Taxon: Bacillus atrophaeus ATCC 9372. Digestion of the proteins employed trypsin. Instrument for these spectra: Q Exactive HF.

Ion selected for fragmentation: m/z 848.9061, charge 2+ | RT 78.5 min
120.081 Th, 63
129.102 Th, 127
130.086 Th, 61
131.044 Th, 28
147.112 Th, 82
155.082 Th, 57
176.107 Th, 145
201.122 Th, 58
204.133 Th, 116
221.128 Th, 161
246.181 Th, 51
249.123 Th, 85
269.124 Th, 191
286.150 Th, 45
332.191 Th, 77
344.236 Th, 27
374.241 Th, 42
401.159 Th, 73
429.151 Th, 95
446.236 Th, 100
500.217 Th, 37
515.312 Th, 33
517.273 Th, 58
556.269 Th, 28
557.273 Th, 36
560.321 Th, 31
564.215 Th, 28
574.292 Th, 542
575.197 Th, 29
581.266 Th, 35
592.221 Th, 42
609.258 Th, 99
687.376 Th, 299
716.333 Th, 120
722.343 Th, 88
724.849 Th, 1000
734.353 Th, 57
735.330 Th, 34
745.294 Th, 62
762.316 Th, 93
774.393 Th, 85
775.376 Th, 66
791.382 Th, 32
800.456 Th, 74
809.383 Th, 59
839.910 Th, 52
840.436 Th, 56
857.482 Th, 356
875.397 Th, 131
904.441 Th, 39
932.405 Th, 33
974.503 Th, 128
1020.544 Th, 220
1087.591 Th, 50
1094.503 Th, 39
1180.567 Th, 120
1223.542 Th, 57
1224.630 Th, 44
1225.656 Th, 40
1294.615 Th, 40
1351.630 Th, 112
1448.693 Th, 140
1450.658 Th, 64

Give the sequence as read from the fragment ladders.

Precursor at m/z 848.9061 and 2+, hence neutral mass 1695.798 Da.

y series | from C-terminus | start H2O + H+ (19.018):
y1 147.112: +128.094 = K
y2 204.133: +57.021 = G
y ion 332.191: +128.058 = maybe Q, or A + G; order not shown
y ion 446.236: +114.045 = N
y ion 517.273: +71.037 = A
y ion 574.292: +57.019 = G
y ion 687.376: +113.084 = L/I
y ion 800.456: +113.080 = L/I
y ion 857.482: +57.026 = G
y ion 1020.544: +163.062 = Y
y ion 1294.615: +274.071 = maybe C(+57.02) + N; order not shown
y ion 1351.630: +57.015 = G
y ion 1448.693: +97.063 = P
Subtracting the last y ion from MH+: 248.11 = maybe F + T; order not shown

The steps fix [248.11 Da]PG[274.071 Da]YGLLGAN[128.058 Da]GK, where a mass stands for residues that they leave open. Any L could be I.

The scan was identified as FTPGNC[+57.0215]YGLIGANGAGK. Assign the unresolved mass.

Gap 248.11 -> FT (248.116)
Gap 274.071 -> NC[+57.0215] (274.074)
Gap 128.058 -> GA (128.059)
The peptide's calculated mass is 1695.804 Da.

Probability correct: 0.99
Ion assignments: 724.849 is y15++ | 574.292 is y7 | 857.482 is y10 | 687.376 is y8 | 1020.544 is y11 | 269.124 is int(PGN) | 221.128 is a2 | 1448.693 is y15 | 129.102 is y1-H2O | 716.333 is y15-NH3++ | 204.133 is y2 | 1351.630 is y14 | 446.236 is y5 | 429.151 is int(PGNC[+57.0215]) | 249.123 is b2 | 147.112 is y1 | 332.191 is y4 | 800.456 is y9 | 775.376 is y16++ | 120.081 is immonium F | 130.086 is y1-NH3 | 517.273 is y6 | 155.082 is int(PG) | 592.221 is int(PGNC[+57.0215]Y) | 1294.615 is y13 | 500.217 is b5-NH3